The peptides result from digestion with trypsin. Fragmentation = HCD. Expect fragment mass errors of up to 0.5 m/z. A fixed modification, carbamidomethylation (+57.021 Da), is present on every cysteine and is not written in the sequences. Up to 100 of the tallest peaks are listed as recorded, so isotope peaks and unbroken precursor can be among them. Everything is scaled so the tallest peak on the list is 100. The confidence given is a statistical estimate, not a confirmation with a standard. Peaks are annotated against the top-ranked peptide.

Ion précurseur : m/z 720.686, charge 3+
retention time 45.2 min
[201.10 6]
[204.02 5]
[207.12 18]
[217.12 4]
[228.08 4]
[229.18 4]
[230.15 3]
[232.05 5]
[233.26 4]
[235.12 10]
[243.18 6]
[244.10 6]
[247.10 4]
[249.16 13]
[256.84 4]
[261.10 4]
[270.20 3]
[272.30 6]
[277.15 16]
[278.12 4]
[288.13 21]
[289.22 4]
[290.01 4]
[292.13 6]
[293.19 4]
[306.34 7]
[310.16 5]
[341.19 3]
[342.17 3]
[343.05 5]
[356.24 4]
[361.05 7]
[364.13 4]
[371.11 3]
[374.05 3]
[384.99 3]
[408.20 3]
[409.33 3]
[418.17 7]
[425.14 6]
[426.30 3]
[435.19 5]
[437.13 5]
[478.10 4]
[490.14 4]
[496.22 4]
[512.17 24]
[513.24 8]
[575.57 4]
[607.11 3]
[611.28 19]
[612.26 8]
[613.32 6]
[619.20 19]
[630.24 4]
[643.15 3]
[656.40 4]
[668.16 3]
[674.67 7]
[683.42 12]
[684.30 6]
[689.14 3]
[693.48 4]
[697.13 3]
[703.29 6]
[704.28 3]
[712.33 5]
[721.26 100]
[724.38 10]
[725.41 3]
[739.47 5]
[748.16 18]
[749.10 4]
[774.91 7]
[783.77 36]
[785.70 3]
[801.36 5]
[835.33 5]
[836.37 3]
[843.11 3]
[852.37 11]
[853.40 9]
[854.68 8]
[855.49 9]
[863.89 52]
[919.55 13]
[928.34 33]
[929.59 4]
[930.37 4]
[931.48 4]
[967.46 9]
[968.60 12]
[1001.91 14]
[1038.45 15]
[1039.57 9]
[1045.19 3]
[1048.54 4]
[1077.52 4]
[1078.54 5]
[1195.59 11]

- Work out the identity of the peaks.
  y2 +LR: 288.13
y3 +H: 425.14
y4 +S: 512.17
y5 +V: 611.28
y5++: 306.34
y6 +L: 724.38
y7 +Q: 852.37
y8 +D: 967.46
y9 +A: 1038.45
y11++ +EK[Butyryl]: 683.42
y12++ +E: 748.16
y13++ +A: 783.77
y14++ +C: 863.89
y15++ +E: 928.34
y16++ +F: 1001.91
b4: 435.19
y2-H2O: 270.20
y3-NH3: 408.20
y4 13C: 513.24
y5 13C: 612.26
y6 13C: 725.41
y9 13C: 1039.57

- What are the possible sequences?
  * ASFECAEEK[Butyryl]ADQLVSHLR, 90%

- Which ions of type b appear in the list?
  b4.

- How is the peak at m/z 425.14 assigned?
  That peak, m/z 425.14, is y3: the last 3 residues (HLR), charge 1+.